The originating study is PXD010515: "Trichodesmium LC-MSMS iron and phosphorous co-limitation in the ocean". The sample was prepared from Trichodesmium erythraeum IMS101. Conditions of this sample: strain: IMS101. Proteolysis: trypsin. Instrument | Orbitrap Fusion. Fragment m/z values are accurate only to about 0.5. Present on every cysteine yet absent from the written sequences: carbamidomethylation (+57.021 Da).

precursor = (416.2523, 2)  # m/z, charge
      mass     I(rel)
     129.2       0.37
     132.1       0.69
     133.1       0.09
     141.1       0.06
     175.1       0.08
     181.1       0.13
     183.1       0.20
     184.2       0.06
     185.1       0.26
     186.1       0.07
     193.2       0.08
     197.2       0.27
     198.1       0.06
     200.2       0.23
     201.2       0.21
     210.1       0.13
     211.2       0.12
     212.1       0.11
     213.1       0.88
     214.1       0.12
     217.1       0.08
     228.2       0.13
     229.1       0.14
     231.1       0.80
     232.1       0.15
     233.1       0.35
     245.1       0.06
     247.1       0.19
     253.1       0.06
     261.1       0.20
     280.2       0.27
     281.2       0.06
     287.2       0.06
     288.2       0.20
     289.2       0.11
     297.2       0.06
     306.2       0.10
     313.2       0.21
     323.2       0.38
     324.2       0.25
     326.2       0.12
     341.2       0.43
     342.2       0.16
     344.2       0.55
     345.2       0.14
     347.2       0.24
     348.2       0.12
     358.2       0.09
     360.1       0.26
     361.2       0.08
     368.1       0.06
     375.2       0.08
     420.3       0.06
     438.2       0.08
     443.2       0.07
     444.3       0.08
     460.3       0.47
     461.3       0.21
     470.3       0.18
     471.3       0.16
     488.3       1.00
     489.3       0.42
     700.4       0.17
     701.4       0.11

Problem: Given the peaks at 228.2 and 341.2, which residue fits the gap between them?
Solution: The residue mass of leucine or isoleucine (L/I) is 113.1, which matches the gap of 113.0.

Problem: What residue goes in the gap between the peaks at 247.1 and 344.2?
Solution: Taking the difference yields 97.1, in agreement with proline (P), residue mass 97.1.

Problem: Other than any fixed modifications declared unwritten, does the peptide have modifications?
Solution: None to report.

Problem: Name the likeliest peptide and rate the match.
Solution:
1) KVLFPDL (99%)

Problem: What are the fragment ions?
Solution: 132.1 (y1), 200.2 (a2), 210.1 (b2-H2O), 228.2 (b2), 229.1 (y2-H2O), 247.1 (y2), 313.2 (a3), 323.2 (b3-H2O), 326.2 (y3-H2O), 341.2 (b3), 344.2 (y3), 470.3 (b4-H2O), 488.3 (b4), 489.3 (b4 isotope), 700.4 (b6)

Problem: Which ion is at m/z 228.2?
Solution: Assignment for m/z 228.2: b2, i.e. the first 2 residues (KV), charge 1+.

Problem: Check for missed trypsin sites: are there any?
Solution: 1 left uncut: after K1.